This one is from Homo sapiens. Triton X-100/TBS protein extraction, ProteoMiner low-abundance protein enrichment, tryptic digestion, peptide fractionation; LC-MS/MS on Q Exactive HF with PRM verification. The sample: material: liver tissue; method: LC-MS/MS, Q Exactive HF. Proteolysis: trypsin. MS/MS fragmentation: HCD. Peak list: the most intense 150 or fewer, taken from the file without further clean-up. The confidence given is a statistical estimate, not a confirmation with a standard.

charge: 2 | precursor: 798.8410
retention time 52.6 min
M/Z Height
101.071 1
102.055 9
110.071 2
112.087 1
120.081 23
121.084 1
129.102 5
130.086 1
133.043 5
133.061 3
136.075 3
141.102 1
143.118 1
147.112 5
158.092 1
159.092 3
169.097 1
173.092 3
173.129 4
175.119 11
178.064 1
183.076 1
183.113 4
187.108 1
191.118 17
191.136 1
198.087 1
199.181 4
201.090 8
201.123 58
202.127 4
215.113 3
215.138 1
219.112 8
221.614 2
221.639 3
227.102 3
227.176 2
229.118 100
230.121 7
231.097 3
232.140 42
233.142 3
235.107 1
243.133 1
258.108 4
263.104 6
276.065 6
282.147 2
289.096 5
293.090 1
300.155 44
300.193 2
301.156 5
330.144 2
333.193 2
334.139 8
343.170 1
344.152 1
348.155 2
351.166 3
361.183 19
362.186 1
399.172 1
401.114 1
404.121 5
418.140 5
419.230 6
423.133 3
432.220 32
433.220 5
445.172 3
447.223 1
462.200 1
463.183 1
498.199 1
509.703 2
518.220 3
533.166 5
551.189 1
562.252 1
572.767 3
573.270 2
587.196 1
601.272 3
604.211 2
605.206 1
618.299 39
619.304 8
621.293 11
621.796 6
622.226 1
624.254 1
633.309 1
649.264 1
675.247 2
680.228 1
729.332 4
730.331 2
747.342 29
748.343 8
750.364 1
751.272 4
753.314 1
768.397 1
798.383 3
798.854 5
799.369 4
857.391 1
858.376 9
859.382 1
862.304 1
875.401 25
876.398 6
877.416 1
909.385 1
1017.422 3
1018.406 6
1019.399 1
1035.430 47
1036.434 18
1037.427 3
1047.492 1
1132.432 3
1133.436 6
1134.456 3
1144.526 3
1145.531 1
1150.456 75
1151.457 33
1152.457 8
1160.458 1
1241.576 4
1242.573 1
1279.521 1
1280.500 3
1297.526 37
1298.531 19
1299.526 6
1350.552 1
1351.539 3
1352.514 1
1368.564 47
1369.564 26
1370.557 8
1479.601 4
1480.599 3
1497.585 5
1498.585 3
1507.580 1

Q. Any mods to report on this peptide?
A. Yes. The peptide carries the following: carbamidomethylation on C6.

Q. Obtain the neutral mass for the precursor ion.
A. In daltons, 1595.667, from (m/z − 1.00728) × 2.

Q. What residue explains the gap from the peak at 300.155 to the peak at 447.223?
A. Subtraction gives 147.068, which matches the residue mass of phenylalanine (F) (147.068).

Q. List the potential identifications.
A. VEAFDC[+57.0215]QEWAEGR
Estimated confidence: 0.99
Lower-ranked matches: none in contention

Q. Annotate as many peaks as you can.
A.
immonium Q: 101.071
immonium E: 102.055
immonium R-NH3: 112.087
immonium F: 120.081
immonium F 13C: 121.084
immonium C(cam): 133.043
y1-NH3: 158.092
immonium W: 159.092
y1: 175.119
internal-AF-CO: 191.118
a2: 201.123
a2 13C: 202.127
y2-NH3: 215.113
internal-AF: 219.112
b2: 229.118
b2 13C: 230.121
y2: 232.140
y2 13C: 233.142
internal-FD-CO: 235.107
internal-QE: 258.108
internal-FD: 263.104
internal-DC[+57.0215]: 276.065
b3-H2O: 282.147
internal-C[+57.0215]Q: 289.096
b3: 300.155
b3 13C: 301.156
internal-EAF-H2O: 330.144
internal-AFD: 334.139
y3-H2O: 343.170
internal-EAF: 348.155
y3: 361.183
y3 13C: 362.186
internal-DC[+57.0215]Q: 404.121
internal-C[+57.0215]QE: 418.140
a4: 419.230
internal-FDC[+57.0215]: 423.133
y4: 432.220
y4 13C: 433.220
b4: 447.223
internal-EAFD: 463.183
y8-NH3 2+: 509.703
y8 2+: 518.220
internal-DC[+57.0215]QE: 533.166
internal-FDC[+57.0215]Q: 551.189
b5: 562.252
y5-NH3: 601.272
y5: 618.299
y5 13C: 619.304
y10 2+: 649.264
y6-H2O: 729.332
y6-H2O 13C: 730.331
y6: 747.342
y6 13C: 748.343
y7-H2O: 857.391
y7-NH3: 858.376
y7-NH3 13C: 859.382
y7: 875.401
y7 13C: 876.398
y8-H2O: 1017.422
y8-NH3: 1018.406
y8: 1035.430
y8 13C: 1036.434
y9-NH3: 1133.436
y9: 1150.456
y9 13C: 1151.457
y9 13C2: 1152.457
y10-H2O: 1279.521
y10-NH3: 1280.500
y10: 1297.526
y10 13C: 1298.531
y10 13C2: 1299.526
y11-H2O: 1350.552
y11-NH3: 1351.539
y11: 1368.564
y11 13C: 1369.564
y11 13C2: 1370.557
y12-H2O: 1479.601
y12-H2O 13C: 1480.599

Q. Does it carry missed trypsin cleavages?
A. No site was missed.

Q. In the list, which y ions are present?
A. y1, y2, y3, y4, y5, y6, y7, y8, y9, y10 and y11.

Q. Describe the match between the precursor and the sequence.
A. Calculated m/z: 798.8410; error: 0.0 ppm.

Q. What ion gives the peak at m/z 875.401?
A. You are looking at y7 at m/z 875.401, which corresponds to the last 7 residues (QEWAEGR), charge 1+.